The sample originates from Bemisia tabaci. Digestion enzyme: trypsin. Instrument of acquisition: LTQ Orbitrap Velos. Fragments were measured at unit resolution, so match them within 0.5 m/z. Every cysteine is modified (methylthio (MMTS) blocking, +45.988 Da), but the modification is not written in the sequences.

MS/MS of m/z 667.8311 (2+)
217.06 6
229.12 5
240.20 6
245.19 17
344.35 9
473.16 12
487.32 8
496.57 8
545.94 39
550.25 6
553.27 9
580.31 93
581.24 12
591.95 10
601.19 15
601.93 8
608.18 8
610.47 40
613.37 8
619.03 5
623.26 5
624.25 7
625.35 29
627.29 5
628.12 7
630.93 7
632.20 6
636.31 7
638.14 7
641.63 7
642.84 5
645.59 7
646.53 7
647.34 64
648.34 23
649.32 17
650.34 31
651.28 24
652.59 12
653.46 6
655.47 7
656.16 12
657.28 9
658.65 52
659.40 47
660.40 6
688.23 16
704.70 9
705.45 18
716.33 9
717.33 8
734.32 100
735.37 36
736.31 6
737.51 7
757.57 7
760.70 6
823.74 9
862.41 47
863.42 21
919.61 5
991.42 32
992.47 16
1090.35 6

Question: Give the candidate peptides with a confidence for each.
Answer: DEVEKSPFVER
Estimated confidence: firm

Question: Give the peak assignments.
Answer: 734.32 y6+ | 647.34 y5+ | 658.65 p-H2O++ | 862.41 y7+ | 610.47 y10++ | 545.94 y9++ | 735.37 y6+ M+1 | 991.42 y8+ | 648.34 y5+ M+1 | 863.42 y7+ M+1 | 245.19 b2+ | 992.47 y8+ M+1 | 688.23 b6+ | 601.19 b5+ | 473.16 b4+ | 716.33 y6-H2O+ | 487.32 y8-H2O++ | 217.06 a2+ | 550.25 y4+

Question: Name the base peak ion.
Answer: The peak at m/z 734.32 comes from y6+, that is, the last 6 residues (SPFVER), charge 1+.

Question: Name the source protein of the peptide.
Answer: Heat shock protein 83 (BEMITA_LOCUS7799, A0A7S5HG21), residues 550 to 560.